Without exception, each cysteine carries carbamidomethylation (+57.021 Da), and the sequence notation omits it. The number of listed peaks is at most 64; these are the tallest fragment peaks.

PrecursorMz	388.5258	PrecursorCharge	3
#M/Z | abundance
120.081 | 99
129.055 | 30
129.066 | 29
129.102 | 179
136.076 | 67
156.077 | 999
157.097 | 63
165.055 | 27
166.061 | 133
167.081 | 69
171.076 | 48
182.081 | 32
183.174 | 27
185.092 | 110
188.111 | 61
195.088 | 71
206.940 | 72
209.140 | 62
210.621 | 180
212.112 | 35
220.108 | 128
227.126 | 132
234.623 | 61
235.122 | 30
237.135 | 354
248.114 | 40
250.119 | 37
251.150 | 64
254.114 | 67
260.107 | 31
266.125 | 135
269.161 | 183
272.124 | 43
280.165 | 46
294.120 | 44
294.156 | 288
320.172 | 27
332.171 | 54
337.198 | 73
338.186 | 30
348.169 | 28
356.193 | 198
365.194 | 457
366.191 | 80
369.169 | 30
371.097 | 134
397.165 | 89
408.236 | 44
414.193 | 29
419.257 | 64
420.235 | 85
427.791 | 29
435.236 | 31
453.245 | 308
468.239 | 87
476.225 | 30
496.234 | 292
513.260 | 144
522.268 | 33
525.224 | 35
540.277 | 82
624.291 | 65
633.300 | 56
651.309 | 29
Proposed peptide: VHGAMQSPSLH - 0.99
Modified residues: none
Precursor error: +0.2 ppm
Intensity explained: 67%
Backbone bonds with an ion: 9 of 10
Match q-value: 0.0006
Source protein: Elongation factor Ts, mitochondrial (TSFM, P43897)
Residues: 217-227
Species: Homo sapiens
Precursor neutral mass: 1162.556 Da
Cleavage: one end was not made by the enzyme
Order taken from the database: V1-H2
What each peak is: 156.077 y1 +H, 269.161 y2 +L, 356.193 y3 +S, 453.245 y4 +P, 227.126 y4(2+), 540.277 y5 +S, 237.135 b2 +VH, 294.156 b3 +G, 365.194 b4 +A, 496.234 b5 +M, 624.291 b6 +Q, 251.150 y2-18, 338.186 y3-18, 435.236 y4-18, 522.268 y5-18, 651.309 y6-17, 209.140 a2, 337.198 a4, 468.239 a5, 129.066 GA internal, 157.097 SP-28 internal, 167.081 SP-18 internal, 185.092 SP internal, 195.088 HG internal, 254.114 SPS-18 internal, 260.107 MQ internal, 266.125 HGA internal, 272.124 SPS internal, 397.165 HGAM internal

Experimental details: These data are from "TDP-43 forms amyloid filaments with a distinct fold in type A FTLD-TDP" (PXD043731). In terms of species, the sample is from Homo sapiens. Protease used: chymotrypsin. Recorded with HCD fragmentation (instrument: Orbitrap Eclipse).